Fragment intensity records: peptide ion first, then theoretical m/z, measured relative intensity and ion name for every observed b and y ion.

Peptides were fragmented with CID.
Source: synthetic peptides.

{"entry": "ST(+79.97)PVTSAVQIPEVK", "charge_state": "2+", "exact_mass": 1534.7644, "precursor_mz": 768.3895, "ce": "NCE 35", "x": [246.1812, 375.2238, 406.7475, 465.1745, 472.2766, 536.3058, 566.2222, 585.3607, 634.3665, 653.2542, 713.4192, 724.2913, 812.4876, 823.3597, 883.5247, 951.4183, 970.5568, 1064.5023, 1071.6045, 1170.6729, 1267.7256, 1290.5978, 1389.6661], "intensity": [8, 3, 1, 5, 100, 1, 2, 33, 56, 4, 25, 5, 24, 4, 12, 7, 20, 34, 30, 1, 6, 2, 7], "ion": ["y2", "y3", "y7^2", "b4", "y4", "y10^2", "b5", "y5", "y12^2", "b6", "y6", "b7", "y7", "b8", "y8", "b9", "y9", "b10", "y10", "y11", "y12", "b12", "b13"]}

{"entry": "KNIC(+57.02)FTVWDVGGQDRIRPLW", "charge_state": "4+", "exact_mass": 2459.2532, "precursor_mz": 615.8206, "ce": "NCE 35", "x": [205.0972, 356.2292, 382.6916, 432.2258, 516.2599, 525.2655, 533.2793, 542.3065, 566.3021, 570.8173, 571.3351, 582.7789, 599.3280, 599.9847, 632.3132, 648.8622, 660.8239, 663.3283, 682.6828, 702.3510, 706.3757, 715.0337, 753.3639, 764.3760, 799.4153, 848.9495, 863.4444, 899.4734, 1164.5507], "intensity": [3, 2, 5, 6, 5, 6, 84, 3, 9, 6, 7, 6, 31, 46, 13, 19, 2, 4, 1, 2, 32, 4, 5, 8, 100, 10, 27, 2, 1], "ion": ["y1", "b3", "b6^2", "b7^2", "b4", "b8^2", "y13^3", "y8^2", "y14^3", "y9^2", "y4", "b9^2", "y10^2", "y15^3", "b10^2", "y11^2", "b11^2", "b5", "b17^3", "y17^3", "y12^2", "b18^3", "b13^2", "b6", "y13^2", "y14^2", "b7", "y15^2", "b9"]}

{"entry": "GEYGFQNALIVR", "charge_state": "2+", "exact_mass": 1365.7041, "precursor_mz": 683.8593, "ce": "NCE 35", "x": [274.1874, 350.1347, 387.2714, 407.1561, 480.7849, 500.3555, 509.2956, 554.2245, 571.3926, 590.8273, 655.3486, 796.3260, 813.4941, 867.3632, 960.5625, 980.4472, 1017.5840, 1093.5312, 1180.6473, 1192.5997], "intensity": [19, 5, 32, 5, 4, 20, 4, 12, 16, 100, 9, 6, 36, 8, 14, 15, 31, 14, 4, 50], "ion": ["y2", "b3", "y3", "b4", "y8^2", "y4", "y9^2", "b5", "y5", "y10^2", "y11^2", "b7", "y7", "b8", "y8", "b9", "y9", "b10", "y10", "b11"]}

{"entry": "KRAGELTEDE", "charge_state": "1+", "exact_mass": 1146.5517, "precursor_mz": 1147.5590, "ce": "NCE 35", "x": [542.3045, 885.4789, 1000.5058, 1019.4640], "intensity": [4, 14, 100, 8], "ion": ["b5", "b8", "b9", "y9"]}

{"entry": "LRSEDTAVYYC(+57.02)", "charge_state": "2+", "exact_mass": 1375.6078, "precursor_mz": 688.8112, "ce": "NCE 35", "x": [342.1118, 486.2671, 505.1751, 518.2589, 599.7906, 601.2940, 604.2436, 632.2692, 675.2807, 702.3417, 773.3788, 776.3284, 872.4472, 891.3553, 1035.5105, 1107.4299, 1198.5739], "intensity": [32, 2, 57, 4, 12, 5, 10, 2, 3, 4, 13, 3, 100, 1, 66, 1, 31], "ion": ["y2", "b4", "y3", "b9^2", "b10^2", "b5", "y4", "y10^2", "y5", "b6", "b7", "y6", "b8", "y7", "b9", "y9", "b10"]}